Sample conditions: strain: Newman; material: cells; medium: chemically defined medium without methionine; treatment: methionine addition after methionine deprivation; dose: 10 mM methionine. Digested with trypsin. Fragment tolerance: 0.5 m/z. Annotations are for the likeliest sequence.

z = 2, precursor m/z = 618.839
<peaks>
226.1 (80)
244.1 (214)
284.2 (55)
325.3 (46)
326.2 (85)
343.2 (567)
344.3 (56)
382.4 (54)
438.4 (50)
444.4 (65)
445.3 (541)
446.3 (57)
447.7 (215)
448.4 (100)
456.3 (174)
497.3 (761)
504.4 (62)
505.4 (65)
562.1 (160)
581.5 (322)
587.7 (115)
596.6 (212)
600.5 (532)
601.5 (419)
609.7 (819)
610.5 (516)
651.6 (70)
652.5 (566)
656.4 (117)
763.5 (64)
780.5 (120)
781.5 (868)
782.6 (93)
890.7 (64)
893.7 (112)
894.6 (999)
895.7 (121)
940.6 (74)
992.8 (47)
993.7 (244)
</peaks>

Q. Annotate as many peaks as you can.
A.
445.3 → y3 +PYR(+10.01)
581.5 → y4 +K(+8.01)
652.5 → y5 +A
781.5 → y6 +E
894.6 → y7 +I
447.7 → y7(2+)
993.7 → y8 +V
497.3 → y8(2+)
562.1 → y9(2+) +E
244.1 → b2 +NE
343.2 → b3 +V
456.3 → b4 +I
656.4 → b6 +EA
763.5 → y6-H2O
382.4 → y6-H2O(2+)
226.1 → b2-H2O
325.3 → b3-H2O
326.2 → b3-NH3
438.4 → b4-H2O
609.7 → precursor-H2O(2+)
446.3 → y3+i
782.6 → y6+i
895.7 → y7+i

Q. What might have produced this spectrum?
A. NEVIEAK(+8.01)PYR(+10.01)
How sure: 0.99
Alternative assignments: n/a

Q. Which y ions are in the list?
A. y3, y4, y5, y6, y7, y8 and y9.